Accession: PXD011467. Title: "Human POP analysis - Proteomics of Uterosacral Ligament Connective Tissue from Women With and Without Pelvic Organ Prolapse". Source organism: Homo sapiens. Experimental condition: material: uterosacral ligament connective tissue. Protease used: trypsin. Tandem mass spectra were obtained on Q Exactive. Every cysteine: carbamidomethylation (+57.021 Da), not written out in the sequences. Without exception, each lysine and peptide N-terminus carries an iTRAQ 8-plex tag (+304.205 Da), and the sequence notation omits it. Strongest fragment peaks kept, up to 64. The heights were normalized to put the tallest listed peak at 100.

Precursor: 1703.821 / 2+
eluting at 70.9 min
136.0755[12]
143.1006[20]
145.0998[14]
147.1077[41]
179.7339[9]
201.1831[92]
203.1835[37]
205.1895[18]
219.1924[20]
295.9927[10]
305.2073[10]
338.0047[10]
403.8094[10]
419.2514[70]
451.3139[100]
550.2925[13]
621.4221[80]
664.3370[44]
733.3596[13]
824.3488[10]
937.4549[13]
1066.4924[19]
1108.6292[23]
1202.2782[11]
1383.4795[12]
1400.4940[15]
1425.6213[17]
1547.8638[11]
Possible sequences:
1. NMNCIEMGGNPLENSGFEPGAFDGLK | highly likely
PTMs: only the fixed ones | Molecular formula: C132[13C]14H228N38[15N]2O47S3 | Calculated mass: 3405.6253 Da | Intensity explained: 50% | Bonds covered: 9 of 25 | Protein: Biglycan (BGN, P21810) | Protein's organism: Homo sapiens | Neutral mass: 3405.627 Da | Order taken from the database: C4-I5, M7-N10, P11-E18, P19-D23, G24-L25
Fragment annotation: 451.3139 [y1], 621.4221 [y3], 419.2514 [b1], 664.3370 [b3], 1108.6292 [y8], 1066.4924 [b6], 1425.6213 [b10], 937.4549 [b5], 550.2925 [b2]